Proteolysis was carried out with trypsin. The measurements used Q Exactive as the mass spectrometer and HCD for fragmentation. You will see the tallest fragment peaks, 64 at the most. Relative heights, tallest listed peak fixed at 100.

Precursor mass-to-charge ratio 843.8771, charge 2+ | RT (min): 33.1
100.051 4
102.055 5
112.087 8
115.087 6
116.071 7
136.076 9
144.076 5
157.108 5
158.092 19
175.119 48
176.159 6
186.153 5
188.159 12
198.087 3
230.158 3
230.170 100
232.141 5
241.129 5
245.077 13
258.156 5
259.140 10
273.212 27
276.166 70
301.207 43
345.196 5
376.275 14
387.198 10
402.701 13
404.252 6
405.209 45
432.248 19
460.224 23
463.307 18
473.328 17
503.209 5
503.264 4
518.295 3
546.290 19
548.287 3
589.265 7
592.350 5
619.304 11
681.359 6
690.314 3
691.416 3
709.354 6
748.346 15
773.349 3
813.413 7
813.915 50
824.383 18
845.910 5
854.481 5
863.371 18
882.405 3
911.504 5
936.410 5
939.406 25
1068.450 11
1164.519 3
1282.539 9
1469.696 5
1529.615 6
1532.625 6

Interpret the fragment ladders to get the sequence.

The precursor appears at m/z 843.8771 with charge 2+; its neutral mass is 1685.740 Da.

From a start of water plus a proton (19.018), the y ions read from the C-terminal end:
y1 175.119: +156.101 = R
y2 276.166: +101.047 = T
y3 405.209: +129.043 = E
y5 619.304: +214.095 = perhaps D + V (order unknown)
y6 748.346: +129.042 = E
y7 863.371: +115.025 = D
Taking the last y ion from MH+ leaves 823.38 = a gap of unknown composition

b series, reading in from the N-terminus, initial value a proton (1.007):
b1 301.207: +300.200 = A with the terminal +229.16
b2 432.248: +131.041 = M
b3 546.290: +114.042 = N
b4 709.354: +163.064 = Y
b5 824.383: +115.029 = D
b6 939.406: +115.023 = D
b7 1068.450: +129.044 = E
b9 1282.539: +214.089 = perhaps D + V (order unknown)
From the final b ion to the full peptide (MH+, water subtracted): 386.20 = a gap of unknown composition

These singly charged ions give only part of the sequence: [TMT6plex]-AMNYDDE[gap 214.089]ETR.

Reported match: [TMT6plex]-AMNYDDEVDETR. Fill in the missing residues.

214.089 Da is VD, whose residues add up to 214.095.
Calculated mass 1685.741 Da; observed 1685.740 Da.

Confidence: 0.99
Labelled peaks: 230.170 [whole tag], 276.166 [y(2)], 175.119 [y(1)], 405.209 [y(3)], 301.207 [b(1)], 273.212 [a(1)], 939.406 [b(6)], 432.248 [b(2)], 158.092 [y(1)-NH3], 546.290 [b(3)], 824.383 [b(5)], 863.371 [y(7)], 748.346 [y(6)], 245.077 [internal-DE], 619.304 [y(5)], 1068.450 [b(7)], 387.198 [y(3)-H2O], 259.140 [y(2)-NH3], 1282.539 [b(9)], 136.076 [imm. Y], 112.087 [imm. R-NH3], 681.359 [a(4)], 404.252 [a(2)], 709.354 [b(4)], 258.156 [y(2)-H2O], 503.209 [y(4)-NH3], 157.108 [y(1)-H2O], 102.055 [imm. E], 518.295 [a(3)]